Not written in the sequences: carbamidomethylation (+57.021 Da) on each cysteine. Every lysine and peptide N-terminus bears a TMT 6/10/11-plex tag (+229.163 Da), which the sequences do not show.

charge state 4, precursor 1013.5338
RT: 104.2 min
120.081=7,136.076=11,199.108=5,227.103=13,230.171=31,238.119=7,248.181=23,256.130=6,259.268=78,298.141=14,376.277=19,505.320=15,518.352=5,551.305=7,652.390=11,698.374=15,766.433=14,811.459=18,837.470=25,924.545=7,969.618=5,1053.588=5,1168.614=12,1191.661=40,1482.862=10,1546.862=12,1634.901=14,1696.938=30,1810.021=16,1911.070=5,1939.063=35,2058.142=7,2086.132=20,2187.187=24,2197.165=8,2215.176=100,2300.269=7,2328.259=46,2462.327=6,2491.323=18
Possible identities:
- TGYFLLEDGNKIEFELYPEAAPGTVANFEK isolated at M+1: 0.90
Precursor neutral mass: 4050.106 Da (M+1 peak) | Order taken from the database: T1-Y3, G9-K11, P18-A21, P22-V25
Peaks accounted for: imm F 120.081, imm Y 136.076, internal-PE-CO 199.108, internal-PE 227.103, intact tag 230.171, internal-PGT-H2O 238.119, internal-PGT 256.130, internal-PEA 298.141, y1 376.277, y2 505.320, b3 551.305, y3 652.390, b4 698.374, y4 766.433, b5 811.459, y5 837.470, b6 924.545, b7 1053.588, b8 1168.614, y9 1191.661, b11 1696.938, b12 1810.021, a13 1911.070, b13 1939.063, a14 2058.142, b14 2086.132, a15 2187.187, b15-H2O 2197.165, b15 2215.176, a16 2300.269, b16 2328.259, b17 2491.323

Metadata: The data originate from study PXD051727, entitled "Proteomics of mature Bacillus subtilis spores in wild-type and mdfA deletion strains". Species of origin: Bacillus subtilis PY79. Proteolysis was carried out with trypsin. The instrument was Orbitrap Fusion.